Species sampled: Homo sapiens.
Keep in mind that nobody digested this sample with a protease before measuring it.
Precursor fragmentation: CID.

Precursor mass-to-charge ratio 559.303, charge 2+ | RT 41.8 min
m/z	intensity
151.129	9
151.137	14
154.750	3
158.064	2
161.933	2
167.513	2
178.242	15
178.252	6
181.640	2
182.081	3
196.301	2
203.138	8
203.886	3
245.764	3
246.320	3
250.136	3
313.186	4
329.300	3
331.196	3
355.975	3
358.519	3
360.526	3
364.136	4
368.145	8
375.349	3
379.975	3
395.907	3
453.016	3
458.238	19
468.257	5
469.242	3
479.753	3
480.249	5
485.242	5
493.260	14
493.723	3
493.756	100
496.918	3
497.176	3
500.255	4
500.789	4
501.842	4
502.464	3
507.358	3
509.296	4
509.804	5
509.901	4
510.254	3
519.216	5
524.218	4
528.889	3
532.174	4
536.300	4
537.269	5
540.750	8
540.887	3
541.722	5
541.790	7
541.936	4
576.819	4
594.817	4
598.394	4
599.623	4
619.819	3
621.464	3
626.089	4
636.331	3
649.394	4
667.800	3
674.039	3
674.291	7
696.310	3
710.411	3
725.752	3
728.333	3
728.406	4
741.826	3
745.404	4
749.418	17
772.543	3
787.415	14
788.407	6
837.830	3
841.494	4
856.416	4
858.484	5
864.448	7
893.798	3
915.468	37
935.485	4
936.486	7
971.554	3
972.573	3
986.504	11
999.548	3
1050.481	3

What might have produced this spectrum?
RPQYEIQAI 85%

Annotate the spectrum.
203.138 → y2+
313.186 → y3-H2O+
331.196 → y3+
458.238 → b7++
485.242 → b8-NH3++
493.756 → b8++
787.415 → b6+
864.448 → y7+
915.468 → b7+
986.504 → b8+

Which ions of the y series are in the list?
y2, y3 and y7.

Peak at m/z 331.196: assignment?
That's y3+ at m/z 331.196, in other words the last 3 residues (QAI), charge 1+.

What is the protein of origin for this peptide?
Protein THEMIS2 (THEMIS2, Q5TEJ8), residues 205 to 213.

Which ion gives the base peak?
m/z 493.756 corresponds to b8++, i.e. the first 8 residues (RPQYEIQA), charge 2+.